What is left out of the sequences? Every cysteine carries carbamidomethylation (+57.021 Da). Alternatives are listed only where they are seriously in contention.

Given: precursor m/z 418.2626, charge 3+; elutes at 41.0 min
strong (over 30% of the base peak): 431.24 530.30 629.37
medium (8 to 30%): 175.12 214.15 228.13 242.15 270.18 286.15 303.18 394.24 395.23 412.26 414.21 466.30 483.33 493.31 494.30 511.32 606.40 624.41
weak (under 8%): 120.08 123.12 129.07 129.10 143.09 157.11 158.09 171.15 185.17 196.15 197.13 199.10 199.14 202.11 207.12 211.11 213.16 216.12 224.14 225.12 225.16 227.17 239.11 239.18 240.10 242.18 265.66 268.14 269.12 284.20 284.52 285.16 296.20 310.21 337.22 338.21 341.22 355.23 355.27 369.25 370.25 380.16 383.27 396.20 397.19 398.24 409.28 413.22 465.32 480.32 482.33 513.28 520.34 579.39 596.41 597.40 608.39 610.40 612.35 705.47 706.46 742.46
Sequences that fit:
  QLLGVLVVQQR | 99%
Modifications: none | Backbone bonds with an ion: 9 of 10 | Taxon: Escherichia coli | Observed mass: 1251.766 Da
Identified fragments:
y1+ 175.12
y2+ 303.18
y3+ 431.24
y3++ 216.12
y4+ 530.30
y4++ 265.66
y5+ 629.37
y6+ 742.46
b2+ 242.15
b3+ 355.23
b4+ 412.26
b5+ 511.32
b6+ 624.41
y1-H2O+ 157.11
y1-NH3+ 158.09
y2-NH3+ 286.15
y3-NH3+ 414.21
y4-NH3+ 513.28
y5-NH3+ 612.35
b2-H2O+ 224.14
b2-NH3+ 225.12
b3-H2O+ 337.22
b3-NH3+ 338.21
b4-H2O+ 394.24
b4-NH3+ 395.23
b5-H2O+ 493.31
b5-NH3+ 494.30
b6-H2O+ 606.40
b7-H2O+ 705.47
a2+ 214.15
a5+ 483.33
a6+ 596.41
int. VV-CO 171.15
int. VL-CO 185.17
int. VV 199.14
int. VL 213.16
int. LL 227.17
int. VQ 228.13
int. LGV 270.18
int. LLG 284.20
int. LLGV 383.27

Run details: The study's record names Escherichia coli and Saccharomyces cerevisiae. Sample conditions: material: recombinant Trx-Pol32 RBM (aa 248-264) fusion protein expressed in E. coli; treatment: in vitro kinase reaction with TAP-tagged Rim11. Enzyme used for proteolysis: trypsin. Run on Orbitrap Exploris 480, fragmented with HCD.